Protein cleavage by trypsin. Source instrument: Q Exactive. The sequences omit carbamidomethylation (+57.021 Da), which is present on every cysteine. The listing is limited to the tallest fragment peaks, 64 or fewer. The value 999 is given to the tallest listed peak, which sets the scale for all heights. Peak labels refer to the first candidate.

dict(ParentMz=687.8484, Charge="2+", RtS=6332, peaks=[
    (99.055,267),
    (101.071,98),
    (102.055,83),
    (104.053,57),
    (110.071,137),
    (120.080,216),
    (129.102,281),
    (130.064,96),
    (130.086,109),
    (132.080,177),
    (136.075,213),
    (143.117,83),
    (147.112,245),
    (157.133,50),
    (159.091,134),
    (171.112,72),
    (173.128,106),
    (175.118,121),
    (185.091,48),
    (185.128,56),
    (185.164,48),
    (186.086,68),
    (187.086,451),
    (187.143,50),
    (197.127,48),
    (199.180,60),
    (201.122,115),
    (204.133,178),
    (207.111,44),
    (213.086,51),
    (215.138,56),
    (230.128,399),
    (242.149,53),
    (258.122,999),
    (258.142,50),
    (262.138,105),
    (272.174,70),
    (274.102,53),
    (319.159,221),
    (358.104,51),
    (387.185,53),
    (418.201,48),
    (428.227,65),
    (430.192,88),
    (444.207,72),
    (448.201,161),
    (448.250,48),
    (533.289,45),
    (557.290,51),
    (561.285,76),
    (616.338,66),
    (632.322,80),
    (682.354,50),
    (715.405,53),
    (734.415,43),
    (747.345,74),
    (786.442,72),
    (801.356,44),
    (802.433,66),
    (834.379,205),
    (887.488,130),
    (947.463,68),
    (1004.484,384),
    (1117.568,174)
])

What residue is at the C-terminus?
Lysine, symbol K.

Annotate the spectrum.
102.06 -> Imm-E; 129.10 -> y1-H2O; 130.09 -> y1-NH3; 143.12 -> int. IG-CO; 147.11 -> y1; 157.13 -> int. AI-CO; 159.09 -> Imm-W; 171.11 -> int. IG; 173.13 -> int. LS-CO; 185.13 -> int. AI; 201.12 -> int. LS; 204.13 -> y2; 230.13 -> a2; 258.12 -> b2; 258.14 -> int. GLS; 274.10 -> int. SDA; 319.16 -> y3; 387.19 -> int. LSDA; 428.23 -> b4; 430.19 -> y4-H2O; 448.20 -> y4; 561.29 -> y5; 632.32 -> y6; 747.35 -> y7; 834.38 -> y8; 947.46 -> y9; 1004.48 -> y10; 1117.57 -> y11

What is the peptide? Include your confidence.
* AWIGLSDAIEDGK 99%

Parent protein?
Galactose-specific lectin nattectin-like (LOC115585363, A0A671YZV5), residues 108 to 120; number of other genes with the same peptide: 2.